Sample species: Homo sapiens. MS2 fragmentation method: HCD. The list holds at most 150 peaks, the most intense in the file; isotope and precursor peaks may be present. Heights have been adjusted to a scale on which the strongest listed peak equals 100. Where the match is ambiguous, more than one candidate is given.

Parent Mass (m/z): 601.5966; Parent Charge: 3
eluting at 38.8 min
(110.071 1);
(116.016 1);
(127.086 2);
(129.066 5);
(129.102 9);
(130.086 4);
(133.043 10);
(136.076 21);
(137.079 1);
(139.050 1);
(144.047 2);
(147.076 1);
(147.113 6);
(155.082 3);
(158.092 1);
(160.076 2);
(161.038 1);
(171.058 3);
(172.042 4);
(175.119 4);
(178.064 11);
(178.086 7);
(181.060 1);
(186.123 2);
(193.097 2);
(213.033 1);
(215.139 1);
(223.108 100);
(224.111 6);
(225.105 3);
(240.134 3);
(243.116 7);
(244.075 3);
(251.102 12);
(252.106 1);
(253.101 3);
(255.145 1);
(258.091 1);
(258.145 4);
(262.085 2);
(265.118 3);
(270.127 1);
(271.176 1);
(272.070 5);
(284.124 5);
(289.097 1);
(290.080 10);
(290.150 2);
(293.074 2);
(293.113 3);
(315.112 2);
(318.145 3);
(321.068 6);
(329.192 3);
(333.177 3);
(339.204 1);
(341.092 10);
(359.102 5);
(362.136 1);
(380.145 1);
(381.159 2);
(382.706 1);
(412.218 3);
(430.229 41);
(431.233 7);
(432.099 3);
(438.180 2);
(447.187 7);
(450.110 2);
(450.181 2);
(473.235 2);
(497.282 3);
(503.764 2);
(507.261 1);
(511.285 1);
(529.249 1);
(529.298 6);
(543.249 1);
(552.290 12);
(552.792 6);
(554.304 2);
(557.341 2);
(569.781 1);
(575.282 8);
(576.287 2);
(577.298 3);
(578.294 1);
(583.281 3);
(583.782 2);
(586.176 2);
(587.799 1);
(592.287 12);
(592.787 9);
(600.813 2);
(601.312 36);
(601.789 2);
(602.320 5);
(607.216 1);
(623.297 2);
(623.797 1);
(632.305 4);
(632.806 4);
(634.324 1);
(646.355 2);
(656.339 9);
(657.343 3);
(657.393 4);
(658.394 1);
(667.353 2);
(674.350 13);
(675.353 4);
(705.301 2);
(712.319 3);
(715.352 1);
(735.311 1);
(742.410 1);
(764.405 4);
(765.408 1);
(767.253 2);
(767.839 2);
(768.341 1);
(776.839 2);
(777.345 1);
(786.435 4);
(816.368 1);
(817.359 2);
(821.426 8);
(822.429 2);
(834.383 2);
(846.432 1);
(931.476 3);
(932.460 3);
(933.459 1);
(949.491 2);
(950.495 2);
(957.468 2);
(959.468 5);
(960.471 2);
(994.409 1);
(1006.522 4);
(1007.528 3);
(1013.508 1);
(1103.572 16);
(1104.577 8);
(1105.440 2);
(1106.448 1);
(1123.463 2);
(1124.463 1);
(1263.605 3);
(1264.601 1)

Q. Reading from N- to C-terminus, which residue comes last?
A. The residue is lysine (K).

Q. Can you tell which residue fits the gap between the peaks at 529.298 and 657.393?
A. It works out to 128.095, which fits lysine (K) (residue mass 128.095).

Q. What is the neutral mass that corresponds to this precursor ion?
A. 1801.768 Da; that is (m/z − 1.00728) times 3.

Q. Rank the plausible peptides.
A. SYEC[Carbamidomethyl]C[Carbamidomethyl]PGYEKVPGEK - 99%

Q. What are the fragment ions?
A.
127.09  internal PG-CO
129.10  y1-H2O
130.09  y1-NH3
133.04  imm(C(cam))
136.08  imm(Y)
137.08  imm(Y) iso1
147.11  y1
155.08  internal PG
223.11  a2
224.11  a2 iso1
251.10  b2
252.11  b2 iso1
258.09  internal C[Carbamidomethyl]P
258.15  y2-H2O
262.09  internal EC[Carbamidomethyl]-CO
265.12  internal YE-CO
272.07  internal EC[Carbamidomethyl]-H2O
284.12  internal PGE
290.08  internal EC[Carbamidomethyl]
293.07  internal C[Carbamidomethyl]C[Carbamidomethyl]-CO
293.11  internal YE
315.11  internal C[Carbamidomethyl]PG
318.15  internal PGY
321.07  internal C[Carbamidomethyl]C[Carbamidomethyl]
333.18  y3
362.14  b3-H2O
380.15  b3
412.22  y4-H2O
430.23  y4
431.23  y4 iso1
432.10  internal EC[Carbamidomethyl]C[Carbamidomethyl]-H2O
447.19  internal PGYE
450.11  internal EC[Carbamidomethyl]C[Carbamidomethyl]
503.76  y9++
511.29  y5-H2O
529.30  y5
552.29  y10++
552.79  y10++ iso1
575.28  internal PGYEK
576.29  internal PGYEK iso1
623.30  y11-H2O++
623.80  y11-H2O++ iso1
632.31  y11++
632.81  y11++ iso1
657.39  y6
658.39  y6 iso1
674.35  internal PGYEKV
675.35  internal PGYEKV iso1
712.32  y12++
767.84  y13-H2O++
768.34  y13-H2O++ iso1
776.84  y13++
777.35  y13++ iso1
786.44  y7
949.49  y8
950.50  y8 iso1
1006.52  y9
1007.53  y9 iso1
1103.57  y10
1104.58  y10 iso1
1263.61  y11
1264.60  y11 iso1